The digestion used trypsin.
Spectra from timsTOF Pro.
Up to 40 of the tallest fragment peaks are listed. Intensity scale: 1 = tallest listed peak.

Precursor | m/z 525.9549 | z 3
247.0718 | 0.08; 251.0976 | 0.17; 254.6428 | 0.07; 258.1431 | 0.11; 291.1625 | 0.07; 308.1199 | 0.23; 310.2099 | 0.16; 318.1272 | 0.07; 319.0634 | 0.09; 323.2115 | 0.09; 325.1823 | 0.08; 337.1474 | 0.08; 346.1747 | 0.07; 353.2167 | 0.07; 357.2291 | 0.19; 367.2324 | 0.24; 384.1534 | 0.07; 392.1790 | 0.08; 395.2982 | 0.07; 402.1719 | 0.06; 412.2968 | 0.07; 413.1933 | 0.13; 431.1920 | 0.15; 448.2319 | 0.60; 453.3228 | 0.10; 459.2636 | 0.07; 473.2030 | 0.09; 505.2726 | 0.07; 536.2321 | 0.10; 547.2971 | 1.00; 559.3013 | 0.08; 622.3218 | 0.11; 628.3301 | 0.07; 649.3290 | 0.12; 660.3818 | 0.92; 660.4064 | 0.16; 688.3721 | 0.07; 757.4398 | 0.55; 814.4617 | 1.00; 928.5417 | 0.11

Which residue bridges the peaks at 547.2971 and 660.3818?
A residue mass of 113.0841, that of leucine or isoleucine (L/I), matches the observed gap of 113.0847.

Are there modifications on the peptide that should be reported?
Yes. Modification entry: carbamidomethylation on C13.

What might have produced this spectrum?
DLYSGLIGPLVIC[+57.0215]R - very strong

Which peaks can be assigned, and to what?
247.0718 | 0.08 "?"; 251.0976 | 0.17 "?"; 254.6428 | 0.07 "?"; 258.1431 | 0.11 "int(SGL)"; 291.1625 | 0.07 "?"; 308.1199 | 0.23 "int(YSG)"; 310.2099 | 0.16 "int(PLV)"; 318.1272 | 0.07 "y2-NH3"; 319.0634 | 0.09 "?"; 323.2115 | 0.09 "?"; 325.1823 | 0.08 "?"; 337.1474 | 0.08 "?"; 346.1747 | 0.07 "?"; 353.2167 | 0.07 "?"; 357.2291 | 0.19 "?"; 367.2324 | 0.24 "int(GPLV)"; 384.1534 | 0.07 "?"; 392.1790 | 0.08 "b3"; 395.2982 | 0.07 "?"; 402.1719 | 0.06 "?"; 412.2968 | 0.07 "?"; 413.1933 | 0.13 "?"; 431.1920 | 0.15 "?"; 448.2319 | 0.60 "y3"; 453.3228 | 0.10 "?"; 459.2636 | 0.07 "?"; 473.2030 | 0.09 "?"; 505.2726 | 0.07 "?"; 536.2321 | 0.10 "b5"; 547.2971 | 1.00 "y4"; 559.3013 | 0.08 "?"; 622.3218 | 0.11 "?"; 628.3301 | 0.07 "?"; 649.3290 | 0.12 "b6"; 660.3818 | 0.92 "y5"; 660.4064 | 0.16 "?"; 688.3721 | 0.07 "?"; 757.4398 | 0.55 "y6"; 814.4617 | 1.00 "y7"; 928.5417 | 0.11 "?"